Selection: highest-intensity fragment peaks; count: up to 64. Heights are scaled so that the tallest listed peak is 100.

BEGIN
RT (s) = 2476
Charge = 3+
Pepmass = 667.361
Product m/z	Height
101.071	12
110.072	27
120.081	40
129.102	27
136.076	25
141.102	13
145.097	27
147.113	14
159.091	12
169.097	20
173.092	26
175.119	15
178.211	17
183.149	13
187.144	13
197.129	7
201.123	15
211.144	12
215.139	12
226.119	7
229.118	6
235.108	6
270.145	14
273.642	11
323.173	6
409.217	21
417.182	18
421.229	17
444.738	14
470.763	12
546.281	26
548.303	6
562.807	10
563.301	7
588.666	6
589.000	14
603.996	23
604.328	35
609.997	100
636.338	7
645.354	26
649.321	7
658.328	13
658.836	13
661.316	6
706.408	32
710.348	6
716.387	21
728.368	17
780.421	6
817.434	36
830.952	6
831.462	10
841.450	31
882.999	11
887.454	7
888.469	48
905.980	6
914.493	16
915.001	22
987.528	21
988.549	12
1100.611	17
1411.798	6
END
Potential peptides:
- PATMSTPTILVATAVHAYR (99%)
Formula: C89H146N24O26S
Theoretical neutral mass: 1999.0561 Da
Intensity explained: 38%
Cleavages seen: 12 of 18
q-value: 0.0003
Peptide ends: one end was not made by the enzyme
Labelled peaks: {"y8": 888.47, "y7": 817.43, "y13++": 706.41, "H immonium": 110.07, "y4": 546.28, "y5": 645.35, "Y immonium": 136.08, "y9": 987.53, "y6": 716.39, "y3": 409.22, "b2": 169.10, "int MSTP": 417.18, "y10": 1100.61, "y1": 175.12, "b3": 270.15, "y8++": 444.74, "a2": 141.10, "y4++": 273.64, "y5++": 323.17, "y13": 1411.80}

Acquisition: Conditions of this sample: run type: standard; material: synthetic tryptic peptide pool. Tandem mass spectra were obtained on Orbitrap Fusion ETD by means of HCD fragmentation. These are synthetic peptides, not a digest.